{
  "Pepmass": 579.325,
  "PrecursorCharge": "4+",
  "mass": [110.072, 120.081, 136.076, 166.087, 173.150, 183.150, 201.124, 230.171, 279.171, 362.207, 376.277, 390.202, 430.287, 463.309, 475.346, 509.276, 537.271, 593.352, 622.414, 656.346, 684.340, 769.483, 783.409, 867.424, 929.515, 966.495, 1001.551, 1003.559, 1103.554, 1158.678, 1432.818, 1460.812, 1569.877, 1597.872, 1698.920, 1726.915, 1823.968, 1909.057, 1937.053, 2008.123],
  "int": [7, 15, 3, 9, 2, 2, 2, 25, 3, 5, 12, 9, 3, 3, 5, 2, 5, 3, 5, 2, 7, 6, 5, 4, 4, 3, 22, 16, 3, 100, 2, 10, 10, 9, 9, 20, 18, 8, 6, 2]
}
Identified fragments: y1 (166.087) | y2 (279.171) | b2 (430.287) | b3 (593.352) | b5 (867.424) | b6 (966.495) | b7 (1103.554) | b8 (1460.812) | b9 (1597.872) | b10 (1726.915) | b11 (1823.968) | b12 (1937.053) | a8 (1432.818) | a9 (1569.877) | a10 (1698.920) | a12 (1909.057) | immonium H (110.072) | immonium F (120.081) | immonium Y (136.076) | tag ion (230.171)
Proposed sequence: [+229.1629]-TVYC[+57.0215]NVHK[+229.1629]HEPLVLF [confident, 99%]
PTMs: a TMT 6/10/11-plex tag on the N-terminus, carbamidomethylation on C4 and a TMT 6/10/11-plex tag on K8
Formula: C102[13C]8H170N24[15N]2O26S
Monoisotopic mass: 2313.2709 Da
Share of listed intensity explained: 44%
Bonds covered: 12 of 14
Organism: Homo sapiens

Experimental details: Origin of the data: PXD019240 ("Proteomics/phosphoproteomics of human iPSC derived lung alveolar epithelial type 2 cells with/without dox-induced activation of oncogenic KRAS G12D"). Species of origin: Homo sapiens. Recorded for this sample: strain: iPSC line with NKX2-1 GFP and SFTPC tdTomato reporters; material: iPSC-derived alveolar epithelial type 2 cells; genotype: doxycycline-inducible KRAS G12D in AAVS1; extract: whole proteome; tmt mix: doxycycline vs vehicle. Enzymatic digestion was performed using trypsin. The instrument used was Q Exactive HF-X. The software merged each recognised isotope cluster into one peak at charge 1.